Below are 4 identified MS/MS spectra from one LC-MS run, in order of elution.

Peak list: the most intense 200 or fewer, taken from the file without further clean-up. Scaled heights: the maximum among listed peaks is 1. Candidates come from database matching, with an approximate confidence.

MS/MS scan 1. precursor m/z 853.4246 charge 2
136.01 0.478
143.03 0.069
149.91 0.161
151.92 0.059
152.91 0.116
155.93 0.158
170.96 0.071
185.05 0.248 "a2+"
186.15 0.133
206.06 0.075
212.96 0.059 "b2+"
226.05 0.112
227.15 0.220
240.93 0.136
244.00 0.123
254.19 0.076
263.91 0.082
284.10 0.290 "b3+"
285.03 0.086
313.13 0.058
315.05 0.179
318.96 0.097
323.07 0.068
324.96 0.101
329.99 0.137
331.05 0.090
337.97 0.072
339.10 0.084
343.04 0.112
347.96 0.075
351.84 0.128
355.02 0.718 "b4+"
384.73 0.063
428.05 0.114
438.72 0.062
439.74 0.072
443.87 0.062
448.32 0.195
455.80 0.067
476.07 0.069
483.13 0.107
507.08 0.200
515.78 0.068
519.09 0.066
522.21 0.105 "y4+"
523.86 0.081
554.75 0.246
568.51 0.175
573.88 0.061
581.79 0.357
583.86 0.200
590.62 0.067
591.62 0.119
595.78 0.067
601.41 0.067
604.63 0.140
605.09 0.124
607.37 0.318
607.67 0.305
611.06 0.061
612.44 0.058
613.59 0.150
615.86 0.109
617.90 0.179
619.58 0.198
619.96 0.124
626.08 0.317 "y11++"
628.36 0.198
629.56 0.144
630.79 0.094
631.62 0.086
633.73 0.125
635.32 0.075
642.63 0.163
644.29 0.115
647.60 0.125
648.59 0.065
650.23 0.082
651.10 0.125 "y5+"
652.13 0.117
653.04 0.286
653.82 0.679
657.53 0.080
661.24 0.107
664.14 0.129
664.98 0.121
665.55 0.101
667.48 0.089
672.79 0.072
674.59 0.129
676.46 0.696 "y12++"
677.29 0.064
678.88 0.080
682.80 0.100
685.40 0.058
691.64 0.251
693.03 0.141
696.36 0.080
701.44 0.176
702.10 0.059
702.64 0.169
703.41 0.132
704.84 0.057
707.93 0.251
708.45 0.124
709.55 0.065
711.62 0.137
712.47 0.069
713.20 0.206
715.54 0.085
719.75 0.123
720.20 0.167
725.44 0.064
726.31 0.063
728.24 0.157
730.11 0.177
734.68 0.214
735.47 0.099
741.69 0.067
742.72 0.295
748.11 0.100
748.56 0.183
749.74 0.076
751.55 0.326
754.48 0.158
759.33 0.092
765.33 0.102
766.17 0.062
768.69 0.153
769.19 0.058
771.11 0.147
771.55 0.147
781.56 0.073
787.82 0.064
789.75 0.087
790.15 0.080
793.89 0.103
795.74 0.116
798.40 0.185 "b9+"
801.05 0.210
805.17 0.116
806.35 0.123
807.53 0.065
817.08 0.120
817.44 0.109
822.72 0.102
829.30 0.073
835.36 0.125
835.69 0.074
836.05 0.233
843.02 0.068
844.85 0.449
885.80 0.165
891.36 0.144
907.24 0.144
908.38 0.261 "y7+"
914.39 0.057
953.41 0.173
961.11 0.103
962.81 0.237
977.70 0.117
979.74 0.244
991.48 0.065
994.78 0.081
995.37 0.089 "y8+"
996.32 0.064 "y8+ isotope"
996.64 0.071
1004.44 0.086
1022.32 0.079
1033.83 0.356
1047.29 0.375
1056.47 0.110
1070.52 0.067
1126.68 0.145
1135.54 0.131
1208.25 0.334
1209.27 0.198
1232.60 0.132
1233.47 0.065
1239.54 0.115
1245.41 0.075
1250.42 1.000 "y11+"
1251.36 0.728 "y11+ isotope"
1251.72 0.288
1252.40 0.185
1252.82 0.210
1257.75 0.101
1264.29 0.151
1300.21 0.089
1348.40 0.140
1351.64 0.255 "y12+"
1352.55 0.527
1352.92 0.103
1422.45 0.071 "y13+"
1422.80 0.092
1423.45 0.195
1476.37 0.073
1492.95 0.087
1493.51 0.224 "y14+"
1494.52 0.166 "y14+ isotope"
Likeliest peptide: VIAATPASSQEEAFER
ID confidence: probable, 90%
PTMs: none
Chemical formula: C73H116N20O27

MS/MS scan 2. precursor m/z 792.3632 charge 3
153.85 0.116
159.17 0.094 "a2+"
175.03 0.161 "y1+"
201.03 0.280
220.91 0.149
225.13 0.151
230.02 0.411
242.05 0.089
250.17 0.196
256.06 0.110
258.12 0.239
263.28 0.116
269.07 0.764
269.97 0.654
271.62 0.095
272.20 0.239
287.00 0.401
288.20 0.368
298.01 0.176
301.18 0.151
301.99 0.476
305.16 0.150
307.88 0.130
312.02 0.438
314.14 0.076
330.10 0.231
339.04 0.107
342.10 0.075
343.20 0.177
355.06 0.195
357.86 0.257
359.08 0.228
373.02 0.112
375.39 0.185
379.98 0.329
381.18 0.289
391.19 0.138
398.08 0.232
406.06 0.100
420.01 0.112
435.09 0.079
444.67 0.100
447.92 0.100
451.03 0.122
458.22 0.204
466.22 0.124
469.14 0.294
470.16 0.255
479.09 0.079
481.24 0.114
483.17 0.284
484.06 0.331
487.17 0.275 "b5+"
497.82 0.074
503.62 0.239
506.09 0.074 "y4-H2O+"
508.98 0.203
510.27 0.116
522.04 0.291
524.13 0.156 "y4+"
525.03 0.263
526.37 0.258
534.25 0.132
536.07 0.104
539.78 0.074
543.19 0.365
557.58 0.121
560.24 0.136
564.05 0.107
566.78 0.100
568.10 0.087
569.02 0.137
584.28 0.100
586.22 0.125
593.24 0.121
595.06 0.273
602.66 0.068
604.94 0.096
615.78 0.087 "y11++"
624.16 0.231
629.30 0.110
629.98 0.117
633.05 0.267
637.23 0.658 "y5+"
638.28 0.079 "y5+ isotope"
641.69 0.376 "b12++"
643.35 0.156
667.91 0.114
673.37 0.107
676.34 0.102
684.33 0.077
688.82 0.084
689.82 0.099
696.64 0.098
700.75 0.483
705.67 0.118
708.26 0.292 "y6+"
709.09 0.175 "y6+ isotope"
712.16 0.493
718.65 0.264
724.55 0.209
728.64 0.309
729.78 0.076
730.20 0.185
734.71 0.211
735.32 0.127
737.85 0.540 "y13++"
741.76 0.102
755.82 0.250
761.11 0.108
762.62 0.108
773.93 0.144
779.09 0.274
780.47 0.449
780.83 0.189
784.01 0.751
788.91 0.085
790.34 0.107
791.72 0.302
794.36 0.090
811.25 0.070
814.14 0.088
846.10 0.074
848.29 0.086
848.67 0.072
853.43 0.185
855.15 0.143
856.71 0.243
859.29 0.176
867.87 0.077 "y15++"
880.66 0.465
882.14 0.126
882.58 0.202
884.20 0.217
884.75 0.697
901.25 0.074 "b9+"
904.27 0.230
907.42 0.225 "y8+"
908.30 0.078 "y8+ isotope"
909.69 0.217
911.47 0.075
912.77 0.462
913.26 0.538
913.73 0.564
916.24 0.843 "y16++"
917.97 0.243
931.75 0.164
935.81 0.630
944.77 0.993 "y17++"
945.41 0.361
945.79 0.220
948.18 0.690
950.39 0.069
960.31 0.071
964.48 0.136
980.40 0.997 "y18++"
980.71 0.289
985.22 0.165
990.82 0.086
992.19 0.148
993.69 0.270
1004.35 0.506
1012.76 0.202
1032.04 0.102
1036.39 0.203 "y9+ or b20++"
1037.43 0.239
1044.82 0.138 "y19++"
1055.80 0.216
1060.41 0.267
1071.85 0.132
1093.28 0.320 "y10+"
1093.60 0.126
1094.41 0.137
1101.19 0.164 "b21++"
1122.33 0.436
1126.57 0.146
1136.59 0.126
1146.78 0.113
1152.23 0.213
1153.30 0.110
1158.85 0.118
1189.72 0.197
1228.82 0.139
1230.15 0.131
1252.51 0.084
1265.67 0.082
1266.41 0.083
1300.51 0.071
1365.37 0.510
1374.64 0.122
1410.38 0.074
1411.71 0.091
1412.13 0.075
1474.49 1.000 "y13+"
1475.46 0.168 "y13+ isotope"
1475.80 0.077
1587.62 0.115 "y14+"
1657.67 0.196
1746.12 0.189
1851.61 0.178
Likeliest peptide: EGTQAGPM[Oxidation]LPM[Oxidation]HGEQAALGYER
ID confidence: confident, 98%
PTMs: oxidation on M8 and oxidation on M11
Chemical formula: C99H155N29O35S2

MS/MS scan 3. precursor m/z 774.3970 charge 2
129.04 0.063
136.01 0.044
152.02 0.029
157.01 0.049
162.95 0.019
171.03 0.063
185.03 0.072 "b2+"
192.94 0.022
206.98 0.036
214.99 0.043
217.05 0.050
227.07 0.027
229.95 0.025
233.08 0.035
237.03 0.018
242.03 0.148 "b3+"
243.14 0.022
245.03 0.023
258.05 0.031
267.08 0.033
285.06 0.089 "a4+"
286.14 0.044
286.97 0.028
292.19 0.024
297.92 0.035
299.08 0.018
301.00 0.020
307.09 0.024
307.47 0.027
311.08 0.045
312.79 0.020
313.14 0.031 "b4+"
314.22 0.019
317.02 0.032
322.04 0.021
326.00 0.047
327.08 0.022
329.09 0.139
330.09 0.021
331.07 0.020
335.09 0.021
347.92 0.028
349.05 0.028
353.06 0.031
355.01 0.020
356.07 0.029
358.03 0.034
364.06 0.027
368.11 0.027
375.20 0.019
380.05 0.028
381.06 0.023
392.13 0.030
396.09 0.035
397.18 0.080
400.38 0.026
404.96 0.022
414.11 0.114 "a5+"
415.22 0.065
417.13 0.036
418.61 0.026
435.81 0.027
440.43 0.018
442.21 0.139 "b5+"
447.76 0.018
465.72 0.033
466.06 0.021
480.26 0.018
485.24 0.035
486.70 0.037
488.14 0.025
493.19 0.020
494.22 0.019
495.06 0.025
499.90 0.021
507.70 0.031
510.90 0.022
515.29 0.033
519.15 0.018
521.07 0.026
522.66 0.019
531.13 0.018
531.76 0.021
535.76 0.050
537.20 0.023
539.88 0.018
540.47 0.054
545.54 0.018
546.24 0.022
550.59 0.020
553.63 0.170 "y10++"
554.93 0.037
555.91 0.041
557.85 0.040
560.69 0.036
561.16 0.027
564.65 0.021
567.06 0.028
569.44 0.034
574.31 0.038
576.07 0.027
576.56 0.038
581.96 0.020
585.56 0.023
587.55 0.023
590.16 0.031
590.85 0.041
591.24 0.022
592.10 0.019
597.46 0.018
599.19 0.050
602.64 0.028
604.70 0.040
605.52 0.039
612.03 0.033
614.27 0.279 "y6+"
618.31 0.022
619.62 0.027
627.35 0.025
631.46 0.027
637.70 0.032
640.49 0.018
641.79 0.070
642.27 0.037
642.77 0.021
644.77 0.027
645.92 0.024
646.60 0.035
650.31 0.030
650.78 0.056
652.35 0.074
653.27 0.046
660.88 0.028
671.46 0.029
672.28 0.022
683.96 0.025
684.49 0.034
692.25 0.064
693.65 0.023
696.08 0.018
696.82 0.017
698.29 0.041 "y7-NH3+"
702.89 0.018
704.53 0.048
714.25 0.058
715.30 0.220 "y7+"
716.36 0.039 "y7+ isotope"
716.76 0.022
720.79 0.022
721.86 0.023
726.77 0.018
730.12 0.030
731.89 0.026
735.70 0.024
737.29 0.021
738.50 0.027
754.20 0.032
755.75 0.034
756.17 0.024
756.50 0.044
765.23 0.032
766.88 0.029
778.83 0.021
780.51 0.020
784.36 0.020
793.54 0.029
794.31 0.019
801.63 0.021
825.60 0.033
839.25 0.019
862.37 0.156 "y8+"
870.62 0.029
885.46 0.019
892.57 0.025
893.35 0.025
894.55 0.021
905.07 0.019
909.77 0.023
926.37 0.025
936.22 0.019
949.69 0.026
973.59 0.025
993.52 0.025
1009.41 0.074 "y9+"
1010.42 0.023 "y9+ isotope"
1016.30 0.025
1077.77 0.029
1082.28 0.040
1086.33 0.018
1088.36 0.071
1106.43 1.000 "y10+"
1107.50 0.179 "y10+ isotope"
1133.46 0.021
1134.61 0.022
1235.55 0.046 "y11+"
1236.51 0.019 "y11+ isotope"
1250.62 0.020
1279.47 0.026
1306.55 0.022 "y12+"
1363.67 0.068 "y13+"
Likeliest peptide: ALGAEPFFTPAEAAR
ID confidence: confident, 99%
PTMs: none
Chemical formula: C71H106N18O21

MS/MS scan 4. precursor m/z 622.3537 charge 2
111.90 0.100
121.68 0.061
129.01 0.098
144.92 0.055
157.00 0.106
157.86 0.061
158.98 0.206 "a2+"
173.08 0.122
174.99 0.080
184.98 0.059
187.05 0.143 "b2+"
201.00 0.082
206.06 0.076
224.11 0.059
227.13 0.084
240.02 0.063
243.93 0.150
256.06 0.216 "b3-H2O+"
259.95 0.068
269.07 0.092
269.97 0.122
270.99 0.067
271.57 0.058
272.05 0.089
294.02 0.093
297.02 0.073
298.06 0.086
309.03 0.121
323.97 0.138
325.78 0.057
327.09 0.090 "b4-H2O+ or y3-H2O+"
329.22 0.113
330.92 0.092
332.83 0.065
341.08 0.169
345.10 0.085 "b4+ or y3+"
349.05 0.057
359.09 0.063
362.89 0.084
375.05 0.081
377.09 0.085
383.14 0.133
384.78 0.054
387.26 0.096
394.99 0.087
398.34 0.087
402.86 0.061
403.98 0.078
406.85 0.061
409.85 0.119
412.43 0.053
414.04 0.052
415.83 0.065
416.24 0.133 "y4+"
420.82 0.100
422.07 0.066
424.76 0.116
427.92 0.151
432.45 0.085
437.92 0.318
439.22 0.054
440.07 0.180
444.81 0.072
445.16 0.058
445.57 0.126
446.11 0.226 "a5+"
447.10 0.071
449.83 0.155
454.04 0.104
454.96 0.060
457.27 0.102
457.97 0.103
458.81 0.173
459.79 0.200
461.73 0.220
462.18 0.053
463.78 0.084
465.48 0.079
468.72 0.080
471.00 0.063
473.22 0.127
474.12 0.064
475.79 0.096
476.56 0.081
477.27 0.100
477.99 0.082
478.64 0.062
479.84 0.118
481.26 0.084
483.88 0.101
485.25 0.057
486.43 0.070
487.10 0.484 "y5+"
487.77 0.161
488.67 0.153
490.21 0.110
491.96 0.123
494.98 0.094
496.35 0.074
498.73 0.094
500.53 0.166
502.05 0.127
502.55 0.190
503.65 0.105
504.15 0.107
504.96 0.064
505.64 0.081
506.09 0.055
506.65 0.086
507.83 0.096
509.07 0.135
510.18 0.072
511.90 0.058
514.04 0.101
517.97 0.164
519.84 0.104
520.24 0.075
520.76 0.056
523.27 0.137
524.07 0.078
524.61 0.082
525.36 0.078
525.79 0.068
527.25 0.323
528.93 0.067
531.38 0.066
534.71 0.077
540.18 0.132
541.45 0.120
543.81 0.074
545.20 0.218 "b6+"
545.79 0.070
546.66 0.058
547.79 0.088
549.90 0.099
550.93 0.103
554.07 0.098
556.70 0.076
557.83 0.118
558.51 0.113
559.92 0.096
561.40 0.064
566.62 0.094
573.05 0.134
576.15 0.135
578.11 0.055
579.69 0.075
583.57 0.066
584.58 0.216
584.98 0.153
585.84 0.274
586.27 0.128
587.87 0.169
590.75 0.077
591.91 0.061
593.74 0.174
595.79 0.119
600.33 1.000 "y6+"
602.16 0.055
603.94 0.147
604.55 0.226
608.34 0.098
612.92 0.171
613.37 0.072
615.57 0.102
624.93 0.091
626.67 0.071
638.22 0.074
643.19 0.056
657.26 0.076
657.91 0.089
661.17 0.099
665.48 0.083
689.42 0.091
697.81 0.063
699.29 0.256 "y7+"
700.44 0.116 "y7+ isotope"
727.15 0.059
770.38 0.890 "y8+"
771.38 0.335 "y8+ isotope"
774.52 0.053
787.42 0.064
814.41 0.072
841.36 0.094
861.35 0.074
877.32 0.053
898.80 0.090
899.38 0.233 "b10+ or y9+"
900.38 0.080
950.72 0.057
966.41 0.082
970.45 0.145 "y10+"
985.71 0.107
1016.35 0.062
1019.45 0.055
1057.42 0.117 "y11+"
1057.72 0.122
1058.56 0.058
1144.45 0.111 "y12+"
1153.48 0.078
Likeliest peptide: VSSAEAVLAALRG
ID confidence: confident, 99%
PTMs: none
Chemical formula: C53H94N16O18

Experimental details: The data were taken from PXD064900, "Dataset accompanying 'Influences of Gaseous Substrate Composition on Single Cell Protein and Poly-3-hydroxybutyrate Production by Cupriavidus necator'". Taxonomy: Cupriavidus necator H16. Cell lysis and trypsin digestion by pressure cycling; nanoLC 240 min on Ultimate 3000 with Orbitrap Fusion Lumos, data-dependent OT-IT acquisition; label-free quantification in Proteome Discoverer. Recorded for this sample: strain: H16 (ATCC 17699); material: cell pellet; medium: defined minimal medium DSM 55 modified. Digestion: trypsin. The instrument in this experiment was Orbitrap Fusion Lumos. Fragment m/z values are accurate only to about 0.5.